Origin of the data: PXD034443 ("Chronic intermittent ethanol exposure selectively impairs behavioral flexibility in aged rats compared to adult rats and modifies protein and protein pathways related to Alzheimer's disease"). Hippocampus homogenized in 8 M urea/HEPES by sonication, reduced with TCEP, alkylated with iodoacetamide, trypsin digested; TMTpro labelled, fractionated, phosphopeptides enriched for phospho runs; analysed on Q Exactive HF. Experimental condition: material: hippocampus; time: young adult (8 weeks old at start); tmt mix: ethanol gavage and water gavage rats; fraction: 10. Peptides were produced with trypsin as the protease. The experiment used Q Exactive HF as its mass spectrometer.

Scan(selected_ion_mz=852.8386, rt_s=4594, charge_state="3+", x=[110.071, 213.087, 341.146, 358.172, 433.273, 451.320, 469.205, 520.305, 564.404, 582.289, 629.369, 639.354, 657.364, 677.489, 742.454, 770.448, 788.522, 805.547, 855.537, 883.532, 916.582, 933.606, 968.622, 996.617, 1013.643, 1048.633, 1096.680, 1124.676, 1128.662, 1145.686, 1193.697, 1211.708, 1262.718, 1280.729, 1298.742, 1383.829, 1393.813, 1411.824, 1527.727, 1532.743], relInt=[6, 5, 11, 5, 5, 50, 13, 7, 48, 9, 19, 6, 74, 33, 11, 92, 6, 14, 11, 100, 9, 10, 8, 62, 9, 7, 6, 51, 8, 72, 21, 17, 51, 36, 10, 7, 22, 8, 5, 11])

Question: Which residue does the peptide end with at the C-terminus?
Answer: Residue: lysine (K).

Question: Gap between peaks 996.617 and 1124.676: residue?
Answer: The gap amounts to 128.059; the matching residue is glutamine (Q) at residue mass 128.059.

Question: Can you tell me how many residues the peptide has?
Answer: Number of residues: 17.

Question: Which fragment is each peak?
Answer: 451.320 y1 +K[TMTpro], 564.404 y2 +L, 677.489 y3 +L, 805.547 y4 +Q, 933.606 y5 +Q, 1048.633 y6 +D, 1145.686 y7 +P, 433.273 b1 +[TMTpro]-Q, 520.305 b2 +S, 657.364 b3 +H, 770.448 b4 +L, 883.532 b5 +L, 996.617 b6 +L, 1124.676 b7 +Q, 1211.708 b8 +S, 1298.742 b9 +S, 1411.824 b10 +L, 788.522 y4-NH3, 916.582 y5-NH3, 1128.662 y7-NH3, 639.354 b3-H2O, 1193.697 b8-H2O, 1280.729 b9-H2O, 1393.813 b10-H2O, 629.369 a3, 742.454 a4, 855.537 a5, 968.622 a6, 1096.680 a7, 1383.829 a10, 213.087 internal-PD, 341.146 internal-PDQ, 469.205 internal-PDQQ, 582.289 internal-PDQQL, 110.071 imm H

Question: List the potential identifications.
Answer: {"[TMTpro]-QSHLLLQSSLPDQQLLK[TMTpro]": "very high"}